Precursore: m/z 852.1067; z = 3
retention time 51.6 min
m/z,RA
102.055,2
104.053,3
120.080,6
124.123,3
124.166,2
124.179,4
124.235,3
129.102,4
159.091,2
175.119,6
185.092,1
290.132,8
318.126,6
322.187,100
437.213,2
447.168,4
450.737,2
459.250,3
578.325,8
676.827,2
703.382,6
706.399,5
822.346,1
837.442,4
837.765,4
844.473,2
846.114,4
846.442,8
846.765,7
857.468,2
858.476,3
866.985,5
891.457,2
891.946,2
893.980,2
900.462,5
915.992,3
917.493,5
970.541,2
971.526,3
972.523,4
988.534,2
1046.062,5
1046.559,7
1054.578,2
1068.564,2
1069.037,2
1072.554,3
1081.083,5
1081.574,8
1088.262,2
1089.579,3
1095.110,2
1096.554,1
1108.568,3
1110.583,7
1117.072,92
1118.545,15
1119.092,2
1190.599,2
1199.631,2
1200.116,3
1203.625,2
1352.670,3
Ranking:
#1 MWEFLDRFINITAPNIRDFR 99%
Chemical formula: C118H176N32O30S | Explained intensity: 75% | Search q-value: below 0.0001 | Protein match: Large ribosomal subunit protein uL5 (rplE, B2UQM3) | Taxon: Akkermansia muciniphila | Neutral mass: 2553.298 Da | Stretches of unproven order: M1-W2, F4-D6, R7-N10, P14-N15, I16-R17
Ion assignments: [(102.055, "immonium E"), (104.053, "immonium M"), (120.080, "immonium F"), (159.091, "immonium W"), (175.119, "y_1"), (290.132, "a_2"), (318.126, "b_2"), (322.187, "y_2"), (437.213, "y_3"), (447.168, "b_3"), (450.737, "y_7-17(2+)"), (459.250, "y_7(2+)"), (676.827, "b_10(2+)"), (703.382, "y_17(3+)"), (706.399, "y_5"), (822.346, "b_6"), (846.114, "parent-18(3+)"), (846.442, "parent-17(3+)"), (858.476, "y_14-17(2+)"), (866.985, "y_14(2+)"), (900.462, "y_7-17"), (915.992, "y_15-17(2+)"), (917.493, "y_7"), (972.523, "y_16-17(2+)"), (988.534, "y_8"), (1046.062, "y_17-17(2+)"), (1046.559, "y_17-17(2+) iso1"), (1054.578, "y_17(2+)"), (1072.554, "y_9-17"), (1089.579, "y_9"), (1110.583, "y_18-17(2+)"), (1117.072, "b_18(2+)"), (1119.092, "y_18(2+)"), (1190.599, "b_19(2+)"), (1203.625, "y_19-17(2+)")]

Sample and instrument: The sample comes from Akkermansia muciniphila ATCC BAA-835. Conditions of this sample: strain: MucT (ATCC BAA-835); material: cells; medium: basal medium; treatment: vehicle control; time: 12 h. Enzyme used for proteolysis: trypsin. Tandem mass spectra were obtained on Orbitrap Exploris 480 by means of HCD fragmentation.